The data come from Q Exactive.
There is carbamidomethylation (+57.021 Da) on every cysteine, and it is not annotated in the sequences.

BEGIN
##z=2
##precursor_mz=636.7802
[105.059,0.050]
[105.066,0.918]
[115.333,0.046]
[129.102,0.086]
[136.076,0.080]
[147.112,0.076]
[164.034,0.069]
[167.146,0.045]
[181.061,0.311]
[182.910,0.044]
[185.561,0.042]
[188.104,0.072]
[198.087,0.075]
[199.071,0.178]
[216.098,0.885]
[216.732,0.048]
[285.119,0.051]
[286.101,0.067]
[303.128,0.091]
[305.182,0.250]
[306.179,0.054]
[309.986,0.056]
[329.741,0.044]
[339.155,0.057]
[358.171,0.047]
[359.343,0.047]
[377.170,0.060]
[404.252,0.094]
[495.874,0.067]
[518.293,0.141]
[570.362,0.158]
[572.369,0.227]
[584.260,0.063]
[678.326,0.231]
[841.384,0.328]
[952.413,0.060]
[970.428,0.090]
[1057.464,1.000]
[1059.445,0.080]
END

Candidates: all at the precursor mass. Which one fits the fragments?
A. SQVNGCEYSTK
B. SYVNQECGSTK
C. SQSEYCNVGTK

Answer C: SQSEYCNVGTK.

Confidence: 0.99
Ion assignments: 129.102 -> y1-H2O | 136.076 -> immonium Y | 147.112 -> y1 | 188.104 -> a2 | 198.087 -> b2-H2O | 199.071 -> b2-NH3 | 216.098 -> b2 | 285.119 -> b3-H2O | 286.101 -> b3-NH3 | 303.128 -> b3 | 305.182 -> y3 | 404.252 -> y4 | 518.293 -> y5 | 584.260 -> y10-H2O^2 | 678.326 -> y6 | 841.384 -> y7 | 952.413 -> y8-H2O | 970.428 -> y8 | 1057.464 -> y9